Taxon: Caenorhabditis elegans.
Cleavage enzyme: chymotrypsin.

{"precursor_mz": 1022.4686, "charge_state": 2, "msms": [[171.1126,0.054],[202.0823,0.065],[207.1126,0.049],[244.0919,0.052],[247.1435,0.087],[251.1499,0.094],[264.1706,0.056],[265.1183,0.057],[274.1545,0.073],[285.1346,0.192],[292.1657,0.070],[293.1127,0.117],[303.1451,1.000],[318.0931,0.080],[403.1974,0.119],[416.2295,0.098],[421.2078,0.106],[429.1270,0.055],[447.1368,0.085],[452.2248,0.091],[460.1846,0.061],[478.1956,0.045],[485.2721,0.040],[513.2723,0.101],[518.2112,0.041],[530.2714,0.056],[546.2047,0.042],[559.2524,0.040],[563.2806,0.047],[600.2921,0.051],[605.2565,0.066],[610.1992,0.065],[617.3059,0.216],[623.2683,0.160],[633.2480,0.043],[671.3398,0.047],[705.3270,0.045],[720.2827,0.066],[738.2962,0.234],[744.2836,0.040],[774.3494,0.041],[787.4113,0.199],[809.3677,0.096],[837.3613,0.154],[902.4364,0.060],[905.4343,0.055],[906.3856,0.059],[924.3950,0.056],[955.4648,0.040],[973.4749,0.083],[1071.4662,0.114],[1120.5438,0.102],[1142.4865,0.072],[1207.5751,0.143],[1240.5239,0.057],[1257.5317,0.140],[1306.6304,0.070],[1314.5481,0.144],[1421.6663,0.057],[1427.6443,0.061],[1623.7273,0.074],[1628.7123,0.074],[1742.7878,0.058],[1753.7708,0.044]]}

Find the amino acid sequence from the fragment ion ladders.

For precursor m/z 1022.4686 and charge 2+: neutral mass 2042.923 Da.

Starting from water plus a proton (19.018), the y series reads from the C-terminus:
y2 303.1451: +284.1273 = tentatively F + H, order unknown
y3 416.2295: +113.0844 = L/I
y4 530.2714: +114.0419 = N
y5 617.3059: +87.0345 = S
y7 787.4113: +170.1054 = tentatively A + V, or G + L/I, order unknown
y8 902.4364: +115.0251 = D
y9 973.4749: +71.0385 = A
y10 1120.5438: +147.0689 = F
y11 1207.5751: +87.0313 = S
y13 1421.6663: +214.0912 = tentatively D + V, order unknown
y15 1623.7273: +202.0610 = tentatively A + M, or D + S, order unknown
Difference between MH+ and the last y ion: 420.20 = an unread stretch

Stepping through the b ions from the N-terminus, beginning from a proton (1.007):
b2 292.1657: +291.1584 = tentatively K + Y, order unknown
b3 421.2078: +129.0421 = E
b5 623.2683: +202.0605 = tentatively A + M, or D + S, order unknown
b6 738.2962: +115.0279 = D
b7 837.3613: +99.0651 = V
b8 924.3950: +87.0337 = S
b9 1071.4662: +147.0712 = F
b ion 1257.5317: +186.0655 = tentatively W, or A + D, or E + G, order unknown
b ion 1314.5481: +57.0164 = G
b ion 1427.6443: +113.0962 = L/I
b ion 1628.7123: +201.0680 = tentatively N + S, order unknown
Between the last b ion and the whole peptide (MH+ - H2O): 397.21 = an unread stretch

From these steps alone: <gap 291.1584>E<gap 202.0605>DVSFADGLSNL<gap 284.1273>. I and L are not distinguished.

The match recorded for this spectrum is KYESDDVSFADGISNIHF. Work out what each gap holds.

- KY: calculated 291.158, observed 291.1584
- SD: calculated 202.059, observed 202.0605
- HF: calculated 284.127, observed 284.1273
Its calculated mass is 2042.922 Da, and the precursor gives 2042.923.

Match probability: 0.99
Explained peaks: 171.1126 is internal GI, 202.0823 is internal SN, 244.0919 is internal ADG, 251.1499 is internal IH, 264.1706 is a2, 265.1183 is internal YE-CO, 274.1545 is b2-H2O, 285.1346 is y2-H2O, 292.1657 is b2, 293.1127 is internal YE, 303.1451 is y2, 318.0931 is internal SDD, 403.1974 is b3-H2O, 416.2295 is y3, 421.2078 is b3, 447.1368 is internal ESDD, 452.2248 is internal SNIH, 530.2714 is y4, 605.2565 is b5-H2O, 617.3059 is y5, 623.2683 is b5, 720.2827 is b6-H2O, 738.2962 is b6, 787.4113 is y7, 809.3677 is a7, 837.3613 is b7, 902.4364 is y8, 906.3856 is b8-H2O, 924.3950 is b8, 955.4648 is y9-H2O, 973.4749 is y9, 1071.4662 is b9, 1120.5438 is y10, 1207.5751 is y11, 1257.5317 is b11, 1314.5481 is b12, 1421.6663 is y13, 1427.6443 is b13, 1623.7273 is y15, 1628.7123 is b15